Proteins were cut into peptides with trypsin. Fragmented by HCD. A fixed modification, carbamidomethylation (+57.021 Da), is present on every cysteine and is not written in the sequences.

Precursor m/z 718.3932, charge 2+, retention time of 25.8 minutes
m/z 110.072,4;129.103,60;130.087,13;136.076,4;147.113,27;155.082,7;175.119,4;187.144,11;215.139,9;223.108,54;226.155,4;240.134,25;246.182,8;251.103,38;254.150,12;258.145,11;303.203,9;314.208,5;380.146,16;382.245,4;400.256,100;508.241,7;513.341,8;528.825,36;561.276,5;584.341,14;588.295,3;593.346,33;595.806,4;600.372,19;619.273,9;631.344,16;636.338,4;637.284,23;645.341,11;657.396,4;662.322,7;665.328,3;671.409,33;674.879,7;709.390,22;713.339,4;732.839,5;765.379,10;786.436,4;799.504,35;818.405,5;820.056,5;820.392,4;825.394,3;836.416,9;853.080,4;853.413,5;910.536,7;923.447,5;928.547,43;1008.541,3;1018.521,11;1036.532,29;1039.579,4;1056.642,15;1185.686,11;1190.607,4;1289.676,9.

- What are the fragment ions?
  * 147.113 = y1
* 246.182 = y2
* 303.203 = y3
* 400.256 = y4
* 513.341 = y5
* 600.372 = y6
* 671.409 = y7
* 799.504 = y8
* 928.547 = y9
* 1056.642 = y10
* 528.825 = y10^2+
* 1185.686 = y11
* 593.346 = y11^2+
* 674.879 = y12^2+
* 251.103 = b2
* 380.146 = b3
* 508.241 = b4
* 637.284 = b5
* 765.379 = b6
* 836.416 = b7
* 923.447 = b8
* 1036.532 = b9
* 1190.607 = b11
* 595.806 = b11^2+
* 1289.676 = b12
* 645.341 = b12^2+
* 129.103 = y1-18
* 130.087 = y1-17
* 382.245 = y4-18
* 910.536 = y9-18
* 584.341 = y11-18^2+
* 619.273 = b5-18
* 818.405 = b7-18
* 1018.521 = b9-18
* 636.338 = b12-18^2+
* 223.108 = a2
* 1008.541 = a9
* 709.390 = parent-18^2+
* 155.082 = PG internal
* 240.134 = EK-18 internal
* 254.150 = PGV internal
* 258.145 = EK internal
* 136.076 = imm. Y

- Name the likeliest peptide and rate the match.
    SYEKEKASLPGVK: confident, 99%